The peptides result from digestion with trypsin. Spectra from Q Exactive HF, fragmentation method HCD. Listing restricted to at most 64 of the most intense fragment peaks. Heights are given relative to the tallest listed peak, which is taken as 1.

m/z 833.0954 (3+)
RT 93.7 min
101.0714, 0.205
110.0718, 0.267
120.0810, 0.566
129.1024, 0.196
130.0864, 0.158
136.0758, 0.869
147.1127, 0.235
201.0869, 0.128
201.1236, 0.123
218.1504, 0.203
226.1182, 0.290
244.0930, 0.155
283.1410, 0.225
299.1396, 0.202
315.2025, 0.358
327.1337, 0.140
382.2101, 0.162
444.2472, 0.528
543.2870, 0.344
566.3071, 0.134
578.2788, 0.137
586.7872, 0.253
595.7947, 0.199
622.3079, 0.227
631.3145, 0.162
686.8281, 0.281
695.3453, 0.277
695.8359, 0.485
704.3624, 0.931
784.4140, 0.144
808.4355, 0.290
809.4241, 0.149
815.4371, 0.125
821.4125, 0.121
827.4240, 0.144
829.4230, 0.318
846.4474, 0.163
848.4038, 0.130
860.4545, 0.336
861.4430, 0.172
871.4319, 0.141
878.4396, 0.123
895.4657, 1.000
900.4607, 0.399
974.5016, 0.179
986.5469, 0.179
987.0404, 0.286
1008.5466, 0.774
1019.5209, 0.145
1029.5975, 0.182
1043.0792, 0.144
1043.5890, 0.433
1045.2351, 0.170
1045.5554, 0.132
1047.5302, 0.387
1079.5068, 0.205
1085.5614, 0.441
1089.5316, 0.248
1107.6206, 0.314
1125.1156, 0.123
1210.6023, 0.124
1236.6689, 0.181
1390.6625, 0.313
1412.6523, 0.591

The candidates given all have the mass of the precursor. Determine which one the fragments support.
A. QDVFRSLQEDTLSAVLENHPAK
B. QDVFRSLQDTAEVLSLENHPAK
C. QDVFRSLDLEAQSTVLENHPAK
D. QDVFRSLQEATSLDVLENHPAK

B, which is QDVFRSLQDTAEVLSLENHPAK.

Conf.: 99%
Annotation:
a1	101.0714
H immonium	110.0718
F immonium	120.0810
y1-H2O	129.1024
y1-NH3	130.0864
y1	147.1127
int(AE)	201.0869
y2-NH3	201.1236
y2	218.1504
b2	244.0930
y3	315.2025
y5	566.3071
b10-H2O 2+	586.7872
b10 2+	595.7947
b11-H2O 2+	622.3079
b11 2+	631.3145
b12-H2O 2+	686.8281
y6	695.3453
b12 2+	695.8359
y7	808.4355
prec-NH3 3+	827.4240
b7-NH3	829.4230
b7	846.4474
y8-NH3	878.4396
y8	895.4657
b8	974.5016
y9	1008.5466
b9	1089.5316
y10	1107.6206
y11	1236.6689
b12	1390.6625